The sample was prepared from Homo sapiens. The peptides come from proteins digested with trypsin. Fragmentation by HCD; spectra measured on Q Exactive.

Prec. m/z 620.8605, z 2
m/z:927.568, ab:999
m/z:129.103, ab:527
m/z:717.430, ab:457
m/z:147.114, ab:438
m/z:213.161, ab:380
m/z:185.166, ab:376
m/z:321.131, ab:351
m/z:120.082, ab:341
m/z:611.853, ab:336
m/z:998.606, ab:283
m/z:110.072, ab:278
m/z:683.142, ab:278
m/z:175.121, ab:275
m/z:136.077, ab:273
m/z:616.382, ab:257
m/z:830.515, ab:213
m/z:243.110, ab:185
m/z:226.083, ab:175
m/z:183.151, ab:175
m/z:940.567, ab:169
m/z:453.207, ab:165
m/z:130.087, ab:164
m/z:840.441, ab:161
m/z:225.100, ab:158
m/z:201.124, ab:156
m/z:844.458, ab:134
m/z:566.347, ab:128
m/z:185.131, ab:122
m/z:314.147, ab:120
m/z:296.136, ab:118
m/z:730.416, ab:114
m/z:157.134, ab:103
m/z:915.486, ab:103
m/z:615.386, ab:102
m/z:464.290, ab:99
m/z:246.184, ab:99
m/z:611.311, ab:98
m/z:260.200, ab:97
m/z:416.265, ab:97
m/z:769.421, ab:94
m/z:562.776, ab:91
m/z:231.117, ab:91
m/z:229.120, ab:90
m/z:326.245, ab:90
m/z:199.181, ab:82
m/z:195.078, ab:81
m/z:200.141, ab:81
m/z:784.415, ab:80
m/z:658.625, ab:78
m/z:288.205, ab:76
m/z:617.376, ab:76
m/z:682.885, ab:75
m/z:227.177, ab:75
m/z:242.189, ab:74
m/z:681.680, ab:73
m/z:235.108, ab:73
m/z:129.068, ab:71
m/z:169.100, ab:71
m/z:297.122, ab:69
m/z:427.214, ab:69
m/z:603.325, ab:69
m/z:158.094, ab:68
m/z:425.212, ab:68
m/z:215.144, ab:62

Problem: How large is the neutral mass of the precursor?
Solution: Subtract 1.00728 from the m/z and multiply the result by 2: 1239.706 Da.

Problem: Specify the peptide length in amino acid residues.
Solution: A total of 11 residues.

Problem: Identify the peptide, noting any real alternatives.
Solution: QNAPLTSIQIR
Reliability: near certain
Competing matches: none found

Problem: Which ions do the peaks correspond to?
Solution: y1-NH3 = 158.094, y1 = 175.121, b2-H2O = 225.100, b2-NH3 = 226.083, b2 = 243.110, y2 = 288.205, b3-H2O = 296.136, b3-NH3 = 297.122, b3 = 314.147, y3 = 416.265, y8++ = 464.290, prec-H2O++ = 611.853, y5 = 616.382, y6 = 717.430, y7 = 830.515, y8 = 927.568, y9 = 998.606

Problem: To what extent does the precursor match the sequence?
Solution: Taking 620.8540 as the calculated m/z, the error equals +10.4 ppm.

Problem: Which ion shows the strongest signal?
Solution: The ion at m/z 927.568 is y8, corresponding to the last 8 residues (PLTSIQIR), charge 1+.

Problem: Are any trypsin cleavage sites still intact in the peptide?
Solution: It has none.